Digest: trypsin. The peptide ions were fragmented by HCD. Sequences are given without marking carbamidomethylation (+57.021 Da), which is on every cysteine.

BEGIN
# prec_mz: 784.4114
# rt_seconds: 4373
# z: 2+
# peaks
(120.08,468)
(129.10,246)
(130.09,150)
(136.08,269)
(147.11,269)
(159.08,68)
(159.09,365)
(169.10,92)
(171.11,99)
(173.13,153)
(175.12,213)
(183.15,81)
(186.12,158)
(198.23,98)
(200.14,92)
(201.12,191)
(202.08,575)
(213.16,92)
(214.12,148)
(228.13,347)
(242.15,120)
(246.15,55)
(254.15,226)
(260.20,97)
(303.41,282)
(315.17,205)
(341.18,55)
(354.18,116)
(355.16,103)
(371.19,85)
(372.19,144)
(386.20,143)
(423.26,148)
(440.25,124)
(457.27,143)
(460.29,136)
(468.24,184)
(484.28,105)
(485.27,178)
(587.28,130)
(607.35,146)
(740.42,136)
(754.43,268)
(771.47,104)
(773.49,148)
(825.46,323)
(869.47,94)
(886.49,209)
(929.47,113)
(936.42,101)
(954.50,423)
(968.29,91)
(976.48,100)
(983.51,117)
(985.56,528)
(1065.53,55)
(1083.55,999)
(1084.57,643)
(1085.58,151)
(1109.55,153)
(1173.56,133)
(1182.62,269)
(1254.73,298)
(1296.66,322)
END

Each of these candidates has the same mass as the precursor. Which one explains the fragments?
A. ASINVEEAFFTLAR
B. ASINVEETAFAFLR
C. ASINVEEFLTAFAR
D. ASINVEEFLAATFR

Answer: A (ASINVEEAFFTLAR).

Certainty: high
Interpreted peaks: y1 = 175.12; y2 = 246.15; y4 = 460.29; y5 = 607.35; y6 = 754.43; y7 = 825.46; y8 = 954.50; y9 = 1083.55; y10 = 1182.62; y11 = 1296.66; b2 = 159.08; b4 = 386.20; b5 = 485.27; y9-18 = 1065.53; b3-18 = 254.15; b5-17 = 468.24; a5 = 457.27; SIN internal = 315.17; imm(F) = 120.08